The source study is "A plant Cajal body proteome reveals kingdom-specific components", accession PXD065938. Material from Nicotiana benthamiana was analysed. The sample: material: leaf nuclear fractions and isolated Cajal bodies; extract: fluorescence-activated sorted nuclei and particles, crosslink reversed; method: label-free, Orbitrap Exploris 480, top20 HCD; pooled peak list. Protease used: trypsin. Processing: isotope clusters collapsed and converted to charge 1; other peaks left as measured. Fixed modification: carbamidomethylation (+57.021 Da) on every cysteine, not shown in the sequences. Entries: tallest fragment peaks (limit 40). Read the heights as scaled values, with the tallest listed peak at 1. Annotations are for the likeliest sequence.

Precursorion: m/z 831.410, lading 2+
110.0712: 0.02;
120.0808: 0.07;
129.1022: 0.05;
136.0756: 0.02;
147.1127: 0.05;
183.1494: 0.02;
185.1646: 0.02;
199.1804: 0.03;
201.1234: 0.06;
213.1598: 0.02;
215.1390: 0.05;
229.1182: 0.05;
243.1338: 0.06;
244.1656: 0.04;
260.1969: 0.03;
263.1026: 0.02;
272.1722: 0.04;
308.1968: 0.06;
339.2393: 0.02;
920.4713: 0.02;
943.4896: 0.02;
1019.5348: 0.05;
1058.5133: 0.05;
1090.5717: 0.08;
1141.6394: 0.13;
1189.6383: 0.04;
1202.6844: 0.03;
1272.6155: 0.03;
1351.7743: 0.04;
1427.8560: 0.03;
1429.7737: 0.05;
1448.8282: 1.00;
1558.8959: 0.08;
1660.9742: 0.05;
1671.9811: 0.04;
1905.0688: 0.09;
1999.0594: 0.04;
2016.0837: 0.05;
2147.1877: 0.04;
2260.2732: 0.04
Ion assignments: {"imm. F": 120.08, "b2": 243.13, "y1-H2O": 129.10, "y10": 1058.51, "a2": 215.14, "y1": 147.11, "y12": 1272.62, "y9": 943.49}
Possible identities:
* ELFDVDTFTGFGVSK (prob. 0.90)
PTMs: none
Precursor neutral mass: 1660.805 Da
Order taken from the database: E1-L2, D4-V5, T7-S14